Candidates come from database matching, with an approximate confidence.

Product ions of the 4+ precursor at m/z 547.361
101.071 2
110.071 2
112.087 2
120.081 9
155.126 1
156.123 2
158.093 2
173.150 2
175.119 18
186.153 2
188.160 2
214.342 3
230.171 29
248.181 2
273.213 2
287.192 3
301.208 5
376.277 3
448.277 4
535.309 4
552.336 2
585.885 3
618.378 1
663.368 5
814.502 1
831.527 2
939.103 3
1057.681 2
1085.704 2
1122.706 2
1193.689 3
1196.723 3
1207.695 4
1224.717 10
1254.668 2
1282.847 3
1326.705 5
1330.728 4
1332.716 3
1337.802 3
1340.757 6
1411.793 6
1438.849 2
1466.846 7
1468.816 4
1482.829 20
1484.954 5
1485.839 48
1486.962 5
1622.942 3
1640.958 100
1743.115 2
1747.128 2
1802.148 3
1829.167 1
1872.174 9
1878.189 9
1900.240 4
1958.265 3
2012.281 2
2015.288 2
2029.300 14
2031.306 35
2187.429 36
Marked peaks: y1 +K(+229.16) 376.277; y3 +NQ 618.378; y5 +FK(+229.16) 1122.706; y10 1900.240; b1 +(+229.16)-G 287.192; immonium Q 101.071; immonium F 120.081; intact tag 230.171
Putative peptide: (+229.16)-GPPLK(+229.16)LFK(+229.16)NQK(+229.16) (0.90)
Modifications: a TMT 6/10/11-plex tag on the N-terminus, a TMT 6/10/11-plex tag on K5, a TMT 6/10/11-plex tag on K8 and a TMT 6/10/11-plex tag on K11
Chemical formula: C92[13C]16H180N20[15N]4O22
Calculated monoisotopic mass: 2185.4122 Da
Matched intensity: 11%
Backbone bonds with an ion: 4 of 10
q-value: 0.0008
Species: Homo sapiens
Observed mass: 2185.415 Da
Residues the ladder does not order: P2-L6, F7-K8, N9-Q10

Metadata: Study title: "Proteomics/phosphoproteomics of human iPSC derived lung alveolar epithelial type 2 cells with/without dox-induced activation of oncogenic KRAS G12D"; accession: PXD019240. Derived from Homo sapiens. The sample: strain: iPSC line with NKX2-1 GFP and SFTPC tdTomato reporters; material: iPSC-derived alveolar epithelial type 2 cells; genotype: doxycycline-inducible KRAS G12D in AAVS1; extract: whole proteome; tmt mix: doxycycline vs vehicle. The peptides result from digestion with trypsin. Instrument | Q Exactive HF-X. These are deconvoluted peaks, so an ion of higher charge, the precursor included, can appear at its 1+ m/z.